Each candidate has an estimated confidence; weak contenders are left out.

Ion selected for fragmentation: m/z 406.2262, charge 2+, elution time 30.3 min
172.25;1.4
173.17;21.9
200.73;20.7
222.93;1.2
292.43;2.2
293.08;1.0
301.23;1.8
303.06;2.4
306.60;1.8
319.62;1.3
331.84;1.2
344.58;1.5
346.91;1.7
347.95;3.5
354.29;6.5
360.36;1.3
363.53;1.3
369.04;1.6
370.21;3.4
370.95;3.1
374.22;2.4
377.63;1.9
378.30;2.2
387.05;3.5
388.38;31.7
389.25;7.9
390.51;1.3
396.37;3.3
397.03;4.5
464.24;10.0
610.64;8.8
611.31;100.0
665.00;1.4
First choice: SLFGM[Oxidation]IK [favoured, 80%]
Annotated peaks:
172.25;1.4 (?)
173.17;21.9 (a2)
200.73;20.7 (b2)
222.93;1.2 (?)
292.43;2.2 (?)
293.08;1.0 (?)
301.23;1.8 (?)
303.06;2.4 (?)
306.60;1.8 (?)
319.62;1.3 (?)
331.84;1.2 (?)
344.58;1.5 (?)
346.91;1.7 (?)
347.95;3.5 (b3)
354.29;6.5 (?)
360.36;1.3 (?)
363.53;1.3 (?)
369.04;1.6 (?)
370.21;3.4 (?)
370.95;3.1 (?)
374.22;2.4 (?)
377.63;1.9 (?)
378.30;2.2 (?)
387.05;3.5 (b4-H2O)
388.38;31.7 (?)
389.25;7.9 (?)
390.51;1.3 (?)
396.37;3.3 (?)
397.03;4.5 (prec-H2O²⁺)
464.24;10.0 (y4)
610.64;8.8 (?)
611.31;100.0 (y5)
665.00;1.4 (?)

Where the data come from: The digest was prepared with trypsin. These are CID spectra acquired on LTQ Orbitrap. The fragment scans are low resolution (about ±0.5 m/z).